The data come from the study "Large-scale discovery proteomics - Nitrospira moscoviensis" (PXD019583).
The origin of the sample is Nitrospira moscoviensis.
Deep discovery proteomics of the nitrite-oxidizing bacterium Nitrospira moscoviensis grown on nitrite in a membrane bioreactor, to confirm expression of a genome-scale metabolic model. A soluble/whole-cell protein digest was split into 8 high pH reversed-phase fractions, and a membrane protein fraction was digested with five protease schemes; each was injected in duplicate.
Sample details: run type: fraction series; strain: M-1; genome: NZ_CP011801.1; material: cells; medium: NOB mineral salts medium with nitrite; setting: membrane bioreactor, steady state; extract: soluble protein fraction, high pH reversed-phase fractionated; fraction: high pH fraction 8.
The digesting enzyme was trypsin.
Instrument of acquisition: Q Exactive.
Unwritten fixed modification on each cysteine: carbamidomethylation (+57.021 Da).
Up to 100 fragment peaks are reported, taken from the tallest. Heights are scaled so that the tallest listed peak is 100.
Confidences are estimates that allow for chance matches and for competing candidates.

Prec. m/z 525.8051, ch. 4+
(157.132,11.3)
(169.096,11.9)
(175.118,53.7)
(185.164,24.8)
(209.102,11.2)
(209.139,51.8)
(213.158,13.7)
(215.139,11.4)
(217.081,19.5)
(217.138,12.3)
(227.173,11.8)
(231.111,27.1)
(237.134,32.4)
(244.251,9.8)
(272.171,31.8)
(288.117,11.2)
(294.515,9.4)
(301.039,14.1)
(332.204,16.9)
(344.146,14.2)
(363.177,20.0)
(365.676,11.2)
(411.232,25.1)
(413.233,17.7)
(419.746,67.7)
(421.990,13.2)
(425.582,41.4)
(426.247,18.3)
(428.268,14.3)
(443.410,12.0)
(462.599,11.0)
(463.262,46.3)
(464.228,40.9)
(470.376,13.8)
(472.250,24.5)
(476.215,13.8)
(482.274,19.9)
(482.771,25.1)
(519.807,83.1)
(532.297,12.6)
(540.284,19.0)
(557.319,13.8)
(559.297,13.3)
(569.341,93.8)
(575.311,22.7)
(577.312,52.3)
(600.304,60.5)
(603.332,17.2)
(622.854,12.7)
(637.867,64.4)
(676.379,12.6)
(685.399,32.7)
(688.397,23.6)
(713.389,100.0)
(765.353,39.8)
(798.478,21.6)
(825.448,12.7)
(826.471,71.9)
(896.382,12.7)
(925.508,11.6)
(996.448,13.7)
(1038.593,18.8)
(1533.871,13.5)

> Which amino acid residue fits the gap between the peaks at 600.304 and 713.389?
A difference of 113.085 is observed; it matches leucine or isoleucine (L/I), residue mass 113.084.

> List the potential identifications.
{"TRVDQLIHVLSPAIERPR": "almost certain, 99%"}

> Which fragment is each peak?
169.096 internal PA, 175.118 y1, 185.164 internal VL-CO, 209.139 internal HV-CO, 213.158 internal VL, 227.173 internal LI, 237.134 internal HV, 272.171 y2, 411.232 y7-NH3^2+, 419.746 y7^2+, 425.582 y11^3+, 428.268 y3, 463.262 y8^2+, 472.250 b4, 482.274 b8^2+, 519.807 y9^2+, 540.284 y4-NH3, 557.319 y4, 569.341 y10^2+, 600.304 b5, 622.854 b11-H2O^2+, 637.867 y11^2+, 685.399 y12-H2O^2+, 713.389 b6, 798.478 a7, 826.471 b7, 925.508 y8, 1038.593 y9
Likely interfering peptide: AADEHGLAMVLTGMR (3+, m/z 524.59): 363.177 y3, 464.228 y4, 577.312 y5, 676.379 y6, 765.353 b8